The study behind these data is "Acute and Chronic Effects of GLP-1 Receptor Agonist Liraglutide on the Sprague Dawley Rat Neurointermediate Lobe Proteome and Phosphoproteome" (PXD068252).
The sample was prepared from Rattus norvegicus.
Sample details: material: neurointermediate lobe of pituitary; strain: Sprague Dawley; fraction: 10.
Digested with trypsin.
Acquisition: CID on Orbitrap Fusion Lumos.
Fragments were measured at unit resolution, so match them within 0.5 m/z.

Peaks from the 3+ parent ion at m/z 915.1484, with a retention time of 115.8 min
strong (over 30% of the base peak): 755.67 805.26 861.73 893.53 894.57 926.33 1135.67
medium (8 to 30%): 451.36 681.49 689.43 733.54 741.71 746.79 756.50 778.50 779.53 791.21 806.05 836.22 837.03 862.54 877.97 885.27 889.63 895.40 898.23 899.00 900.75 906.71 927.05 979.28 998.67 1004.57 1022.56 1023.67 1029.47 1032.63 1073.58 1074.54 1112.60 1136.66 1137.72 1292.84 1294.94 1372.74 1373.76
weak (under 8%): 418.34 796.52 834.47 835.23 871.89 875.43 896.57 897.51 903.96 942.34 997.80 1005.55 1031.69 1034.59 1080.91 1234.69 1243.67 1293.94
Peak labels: y1 (451.36) | y3 (681.49) | y4 (796.52) | y5 (893.53) | y6 (1022.56) | y7 (1135.67) | y8 (1234.69) | y12(2+) (836.22) | y14(2+) (942.34) | b1 (418.34) | b4 (733.54) | b7 (1073.58) | b9 (1243.67) | b10 (1372.74) | b11(2+) (755.67) | b12(2+) (805.26) | b13(2+) (861.73) | b14(2+) (926.33) | y4-H2O (778.50) | y5-H2O (875.43) | y6-H2O (1004.57) | b8-H2O (1112.60) | y5 isotope (894.57) | y6 isotope (1023.67) | b7 isotope (1074.54) | y7 isotope (1136.66) | b10 isotope (1373.76)
Proposed peptide: (tmtpro)-LEGEQPDGLEHVLEPDTEK(tmtpro) (confidence 99%)
Precursor mass error: +0.9 ppm; Cleavages seen: 13 of 18; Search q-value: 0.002